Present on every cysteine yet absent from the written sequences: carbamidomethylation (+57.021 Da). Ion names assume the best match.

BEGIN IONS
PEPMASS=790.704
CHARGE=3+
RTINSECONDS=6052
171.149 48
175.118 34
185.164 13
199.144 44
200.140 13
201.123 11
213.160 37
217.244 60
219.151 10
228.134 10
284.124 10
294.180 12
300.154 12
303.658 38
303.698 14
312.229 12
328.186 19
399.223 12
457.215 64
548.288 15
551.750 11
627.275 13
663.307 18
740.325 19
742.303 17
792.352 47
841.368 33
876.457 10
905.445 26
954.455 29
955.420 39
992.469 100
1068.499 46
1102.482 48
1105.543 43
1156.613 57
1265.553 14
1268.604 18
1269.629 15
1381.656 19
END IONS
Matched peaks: 175.118 = y1; 201.123 = LS internal; 284.124 = PGE internal; 457.215 = b4; 548.288 = y4; 551.750 = b10^2; 663.307 = y5; 740.325 = b7; 792.352 = y6; 905.445 = y7; 955.420 = b9; 992.469 = y8; 1102.482 = b10; 1105.543 = y9; 1265.553 = b11; 1268.604 = y10
Likeliest peptide: RQGDPGESQFYLSLEDELMR - 0.99
PTMs: none
Theoretical neutral mass: 2369.0958 Da
Protein's organism: Streptococcus mutans

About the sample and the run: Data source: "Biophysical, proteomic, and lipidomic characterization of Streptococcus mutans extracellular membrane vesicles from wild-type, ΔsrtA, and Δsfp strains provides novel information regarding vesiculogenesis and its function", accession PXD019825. Organism: Streptococcus mutans serotype C. Streptococcus mutans wild type and deletion mutants of sortase A and the 4'-phosphopantetheinyl transferase Sfp were compared. These runs are the proteomes of cytoplasmic membrane preparations from each strain. The design tests how the gene deletions change the membrane proteome. Sample details: material: cytoplasmic membrane; medium: Terleckyj defined medium; genotype: wild type. The protein sample was treated with trypsin for digestion. Mass spectrometer: Q Exactive HF.